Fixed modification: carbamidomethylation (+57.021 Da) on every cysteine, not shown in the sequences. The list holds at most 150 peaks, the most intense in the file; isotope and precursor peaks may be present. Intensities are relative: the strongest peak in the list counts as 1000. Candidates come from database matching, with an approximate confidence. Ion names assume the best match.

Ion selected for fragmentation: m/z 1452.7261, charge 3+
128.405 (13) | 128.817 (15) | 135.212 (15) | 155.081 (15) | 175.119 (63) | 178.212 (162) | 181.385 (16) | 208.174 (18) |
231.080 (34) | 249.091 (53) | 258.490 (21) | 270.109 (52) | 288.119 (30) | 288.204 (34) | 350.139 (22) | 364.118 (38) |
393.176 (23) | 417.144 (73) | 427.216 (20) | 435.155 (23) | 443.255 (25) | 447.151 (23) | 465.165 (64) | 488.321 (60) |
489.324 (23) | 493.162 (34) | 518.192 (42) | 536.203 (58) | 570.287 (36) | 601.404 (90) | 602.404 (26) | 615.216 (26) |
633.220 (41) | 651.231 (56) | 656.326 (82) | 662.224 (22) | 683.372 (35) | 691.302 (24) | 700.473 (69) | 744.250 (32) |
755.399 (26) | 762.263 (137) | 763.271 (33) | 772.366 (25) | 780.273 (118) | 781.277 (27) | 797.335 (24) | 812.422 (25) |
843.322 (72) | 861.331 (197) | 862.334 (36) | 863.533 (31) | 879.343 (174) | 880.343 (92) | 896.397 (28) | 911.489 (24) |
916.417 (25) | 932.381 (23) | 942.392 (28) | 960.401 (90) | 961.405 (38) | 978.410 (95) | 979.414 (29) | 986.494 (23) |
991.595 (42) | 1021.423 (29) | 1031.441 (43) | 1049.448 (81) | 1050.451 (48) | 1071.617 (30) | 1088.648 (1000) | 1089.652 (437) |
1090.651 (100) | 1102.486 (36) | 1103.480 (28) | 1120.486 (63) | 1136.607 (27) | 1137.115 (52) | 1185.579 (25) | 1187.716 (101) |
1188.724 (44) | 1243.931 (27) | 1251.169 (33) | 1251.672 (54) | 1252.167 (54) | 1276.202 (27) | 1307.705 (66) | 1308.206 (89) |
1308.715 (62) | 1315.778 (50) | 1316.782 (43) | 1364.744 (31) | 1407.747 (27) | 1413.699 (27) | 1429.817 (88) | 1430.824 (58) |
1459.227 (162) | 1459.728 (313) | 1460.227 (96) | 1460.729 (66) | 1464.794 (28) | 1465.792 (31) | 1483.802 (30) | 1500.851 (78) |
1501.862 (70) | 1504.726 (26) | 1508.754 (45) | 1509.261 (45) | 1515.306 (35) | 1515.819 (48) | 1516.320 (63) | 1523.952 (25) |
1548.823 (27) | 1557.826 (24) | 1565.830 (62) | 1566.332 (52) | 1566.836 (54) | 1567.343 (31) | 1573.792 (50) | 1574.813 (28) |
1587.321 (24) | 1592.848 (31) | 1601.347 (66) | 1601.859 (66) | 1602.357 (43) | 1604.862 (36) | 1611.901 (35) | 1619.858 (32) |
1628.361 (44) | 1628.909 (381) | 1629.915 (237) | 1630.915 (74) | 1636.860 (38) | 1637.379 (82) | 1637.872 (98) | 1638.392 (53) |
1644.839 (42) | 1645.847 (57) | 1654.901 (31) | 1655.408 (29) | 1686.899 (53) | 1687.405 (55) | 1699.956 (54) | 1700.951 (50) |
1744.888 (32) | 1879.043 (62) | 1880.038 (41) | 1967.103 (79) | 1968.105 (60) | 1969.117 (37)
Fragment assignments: none made
Best candidate: unassigned

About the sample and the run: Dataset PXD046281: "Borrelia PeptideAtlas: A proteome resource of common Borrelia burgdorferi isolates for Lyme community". organism=Borreliella burgdorferi. Sample conditions: run type: fraction series; strain: B31-5A4; extract: total proteome, high pH reversed-phase fractionation; fraction: fraction 4.